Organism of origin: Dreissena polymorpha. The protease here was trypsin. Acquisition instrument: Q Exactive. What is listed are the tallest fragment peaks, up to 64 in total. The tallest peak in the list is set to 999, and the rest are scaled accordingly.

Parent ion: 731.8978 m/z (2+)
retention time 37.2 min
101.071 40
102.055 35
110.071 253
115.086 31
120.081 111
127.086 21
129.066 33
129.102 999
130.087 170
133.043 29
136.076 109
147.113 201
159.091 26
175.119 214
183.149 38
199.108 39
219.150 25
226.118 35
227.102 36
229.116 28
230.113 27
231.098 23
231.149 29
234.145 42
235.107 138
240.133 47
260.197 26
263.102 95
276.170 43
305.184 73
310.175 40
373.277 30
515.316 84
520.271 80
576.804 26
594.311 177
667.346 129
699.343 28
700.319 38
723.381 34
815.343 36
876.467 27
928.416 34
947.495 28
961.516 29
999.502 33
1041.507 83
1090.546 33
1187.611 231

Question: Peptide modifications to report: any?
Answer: No, nothing to report.

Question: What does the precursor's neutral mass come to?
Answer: The expression (m/z − 1.00728) × 2 evaluates to 1461.781 Da.

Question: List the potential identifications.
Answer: KFPESEEKDILK (confidence 90%)

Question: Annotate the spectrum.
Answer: 102.055 -> E immonium; 120.081 -> F immonium; 129.102 -> y1-H2O; 130.087 -> y1-NH3; 147.113 -> y1; 260.197 -> y2; 276.170 -> b2; 373.277 -> y3; 594.311 -> y10^2; 700.319 -> b6-H2O; 723.381 -> precursor-NH3^2; 961.516 -> y8; 1090.546 -> y9; 1187.611 -> y10

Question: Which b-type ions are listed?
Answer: b2.

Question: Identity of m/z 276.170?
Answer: m/z 276.170, ion b2, the first 2 residues (KF), charge 1+.